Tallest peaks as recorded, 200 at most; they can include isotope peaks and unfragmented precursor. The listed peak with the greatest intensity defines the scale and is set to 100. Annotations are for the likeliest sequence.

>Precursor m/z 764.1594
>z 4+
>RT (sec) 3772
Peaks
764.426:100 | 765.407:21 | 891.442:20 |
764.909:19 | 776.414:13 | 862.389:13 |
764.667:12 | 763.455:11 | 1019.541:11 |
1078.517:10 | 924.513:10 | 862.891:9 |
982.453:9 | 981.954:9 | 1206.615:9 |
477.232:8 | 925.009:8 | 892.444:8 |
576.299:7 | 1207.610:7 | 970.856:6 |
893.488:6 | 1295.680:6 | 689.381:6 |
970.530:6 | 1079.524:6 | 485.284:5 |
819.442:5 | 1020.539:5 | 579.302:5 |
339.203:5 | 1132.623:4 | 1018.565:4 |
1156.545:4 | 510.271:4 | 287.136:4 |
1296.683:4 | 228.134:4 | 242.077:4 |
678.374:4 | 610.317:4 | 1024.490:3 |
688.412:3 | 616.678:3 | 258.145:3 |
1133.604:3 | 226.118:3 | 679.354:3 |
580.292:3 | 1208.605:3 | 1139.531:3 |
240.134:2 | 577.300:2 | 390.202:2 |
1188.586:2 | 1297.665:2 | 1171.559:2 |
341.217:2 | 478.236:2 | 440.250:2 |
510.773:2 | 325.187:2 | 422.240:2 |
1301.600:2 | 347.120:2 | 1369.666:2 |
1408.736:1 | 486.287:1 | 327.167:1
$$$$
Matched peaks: {"390.20": "y3 +NEK", "477.23": "y4 +S", "576.30": "y5 +V", "689.38": "y6 +L", "776.41": "y7 +S", "891.44": "y8 +D", "1019.54": "y9 +K", "510.27": "y9^2", "1132.62": "y10 +L", "1295.68": "y11 +Y", "819.44": "y14^2 +QTI", "924.51": "y16^2 +PI", "616.68": "y16^3", "970.53": "y25^3", "347.12": "b4", "1078.52": "b10", "1206.62": "b11 +K", "258.15": "y2-H2O", "242.08": "b3-H2O", "1188.59": "b11-H2O", "339.20": "PIQ internal", "440.25": "PIQT internal", "478.24": "y4+i", "510.77": "y9^2+i", "577.30": "y5+i", "892.44": "y8+i", "925.01": "y16^2+i", "970.86": "y25^3+i", "1020.54": "y9+i", "1079.52": "b10+i", "1207.61": "b11+i", "1208.61": "b11+2i", "1296.68": "y11+i"}
Proposed sequence: GSDSYELRGLKPIQTIYLKDSLVSNEK
Chance of being right: 99%
Competing matches: none
Modified residues: none
Chemical formula: C135H221N35O45
Monoisotopic mass: 3052.6081 Da
From protein: Dual specificity protein kinase TTK (Ttk, P35761)
Observed mass: 3052.608 Da

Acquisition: In terms of species, the sample is from Mus musculus. Sample details: material: nuclear extract; extract: GFP-trap immunoprecipitate. The peptides result from digestion with trypsin. Instrument used: Q Exactive HF-X. Fragmentation used: HCD.